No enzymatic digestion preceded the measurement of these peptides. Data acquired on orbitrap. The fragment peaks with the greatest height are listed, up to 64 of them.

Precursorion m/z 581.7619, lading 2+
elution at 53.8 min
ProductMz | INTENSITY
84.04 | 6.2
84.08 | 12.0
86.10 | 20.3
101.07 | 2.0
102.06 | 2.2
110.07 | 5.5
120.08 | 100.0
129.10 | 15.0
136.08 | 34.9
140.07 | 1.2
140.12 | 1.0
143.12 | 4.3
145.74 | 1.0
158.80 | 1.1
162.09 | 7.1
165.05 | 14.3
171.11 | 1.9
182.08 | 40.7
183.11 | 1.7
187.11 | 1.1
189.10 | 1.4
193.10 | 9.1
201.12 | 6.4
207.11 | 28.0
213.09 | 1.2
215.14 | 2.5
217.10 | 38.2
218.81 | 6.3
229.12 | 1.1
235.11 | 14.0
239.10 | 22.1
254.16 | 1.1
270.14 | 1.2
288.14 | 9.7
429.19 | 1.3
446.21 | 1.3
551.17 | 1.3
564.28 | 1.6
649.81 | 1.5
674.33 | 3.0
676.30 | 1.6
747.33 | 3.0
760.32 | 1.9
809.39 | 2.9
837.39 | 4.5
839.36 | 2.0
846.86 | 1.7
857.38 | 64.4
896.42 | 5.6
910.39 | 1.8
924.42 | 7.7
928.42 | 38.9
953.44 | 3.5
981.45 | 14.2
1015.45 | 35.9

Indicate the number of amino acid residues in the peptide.
10 residues.

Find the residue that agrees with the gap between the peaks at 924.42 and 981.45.
They sit 57.03 apart, and that matches glycine (G) (residue mass 57.02).

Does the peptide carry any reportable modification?
No, none.

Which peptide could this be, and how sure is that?
1) FSAPRDYSGY | near certain, 99%

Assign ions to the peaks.
immonium F 120.08; immonium Y 136.08; y1 182.08; a2 207.11; b2-H2O 217.10; b2 235.11; y2 239.10; PR internal 254.16; b3-H2O 288.14; y7++ 429.19; b6 674.33; PRDYSG internal 676.30; y6 760.32; a7 809.39; b7 837.39; y7-H2O 839.36; y7 857.38; b8 924.42; y8 928.42; a9 953.44; b9 981.45; y9 1015.45

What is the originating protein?
Caprin-1 (CAPRIN1, Q14444), residues 656 to 665.

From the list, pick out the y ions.
y1, y2, y6, y7, y8 and y9.